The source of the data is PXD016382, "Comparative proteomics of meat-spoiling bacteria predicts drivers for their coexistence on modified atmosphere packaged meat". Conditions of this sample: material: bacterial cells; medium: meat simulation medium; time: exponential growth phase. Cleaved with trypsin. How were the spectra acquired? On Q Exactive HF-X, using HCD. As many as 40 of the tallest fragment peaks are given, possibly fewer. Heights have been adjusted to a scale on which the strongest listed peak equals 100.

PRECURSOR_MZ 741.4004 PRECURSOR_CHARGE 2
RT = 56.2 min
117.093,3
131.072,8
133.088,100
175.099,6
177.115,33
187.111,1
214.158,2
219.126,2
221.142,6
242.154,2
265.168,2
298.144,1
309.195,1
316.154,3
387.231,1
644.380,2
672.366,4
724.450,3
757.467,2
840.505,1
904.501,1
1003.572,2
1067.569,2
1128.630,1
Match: LSDVYM(+15.99)INELLR
Reliability: 90%
Competing matches: nothing close
Modified residues: oxidation on M6
Elemental formula: C65H108N16O21S
Calculated monoisotopic mass: 1480.7596 Da
Matched intensity: 8%
Cleavages seen: 5 of 11
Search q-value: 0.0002
Source protein: UDP-N-acetylglucosamine 1-carboxyvinyltransferase (murA, A0A1D2JY01)
Position in protein: 48-59
Organism: Brochothrix thermosphacta
Peak identities: 298.144 = b3-H2O, 316.154 = b3, 644.380 = y5, 757.467 = y6, 840.505 = y7-CH4SO, 904.501 = y7, 1003.572 = y8-CH4SO, 1067.569 = y8